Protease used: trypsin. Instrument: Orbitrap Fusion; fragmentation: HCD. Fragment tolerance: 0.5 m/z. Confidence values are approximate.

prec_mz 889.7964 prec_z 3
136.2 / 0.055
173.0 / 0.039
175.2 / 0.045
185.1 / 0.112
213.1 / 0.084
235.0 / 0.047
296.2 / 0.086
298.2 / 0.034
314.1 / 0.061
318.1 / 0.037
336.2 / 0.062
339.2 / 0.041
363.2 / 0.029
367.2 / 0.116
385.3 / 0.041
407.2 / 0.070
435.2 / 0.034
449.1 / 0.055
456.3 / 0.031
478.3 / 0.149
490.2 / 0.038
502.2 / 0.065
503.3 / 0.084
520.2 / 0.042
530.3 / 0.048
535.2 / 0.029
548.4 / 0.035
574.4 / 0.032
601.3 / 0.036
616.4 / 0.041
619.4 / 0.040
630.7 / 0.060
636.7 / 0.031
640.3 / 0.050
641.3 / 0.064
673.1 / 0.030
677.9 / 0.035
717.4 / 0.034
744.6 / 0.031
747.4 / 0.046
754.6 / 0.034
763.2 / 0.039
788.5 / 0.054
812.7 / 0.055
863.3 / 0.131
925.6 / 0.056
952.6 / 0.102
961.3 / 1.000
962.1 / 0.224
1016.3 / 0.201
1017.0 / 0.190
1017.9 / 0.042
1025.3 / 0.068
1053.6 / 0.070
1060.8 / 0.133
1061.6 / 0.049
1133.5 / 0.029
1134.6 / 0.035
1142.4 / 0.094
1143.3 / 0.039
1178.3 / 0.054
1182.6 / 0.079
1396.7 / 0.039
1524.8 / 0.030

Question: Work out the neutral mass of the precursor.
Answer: Multiplying (m/z − 1.00728) by 3 gives a neutral mass of 2666.367 Da.

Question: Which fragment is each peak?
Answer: 961.3 = y19++, 1016.3 = y20-H2O++, 1060.8 = y21++, 863.3 = y17++ or b17-H2O++, 367.2 = b4-H2O, 185.1 = a2, 1142.4 = y22++, 296.2 = b3-H2O, 213.1 = b2, 503.3 = y5, 1053.6 = y11, 1025.3 = y20++, 136.2 = imm(Y), 788.5 = y8, 530.3 = b5-H2O, 747.4 = b7, 175.2 = y1, 616.4 = y6, 385.3 = b4, 619.4 = b6, 1396.7 = y14, 601.3 = b6-H2O, 548.4 = b5, 717.4 = y7, 1524.8 = y15

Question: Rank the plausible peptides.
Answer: LVTAYAQPVTVQDVEGAHATLGAAER
ID confidence: 0.99

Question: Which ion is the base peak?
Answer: That's y19++ at m/z 961.3, in other words the last 19 residues (PVTVQDVEGAHATLGAAER), charge 2+.

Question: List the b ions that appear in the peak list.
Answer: b2, b4, b5, b6 and b7.

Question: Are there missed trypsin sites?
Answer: None were missed.

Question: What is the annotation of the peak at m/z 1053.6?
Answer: Ion: y11. m/z: 1053.6. Corresponds to the last 11 residues (GAHATLGAAER), charge 1+.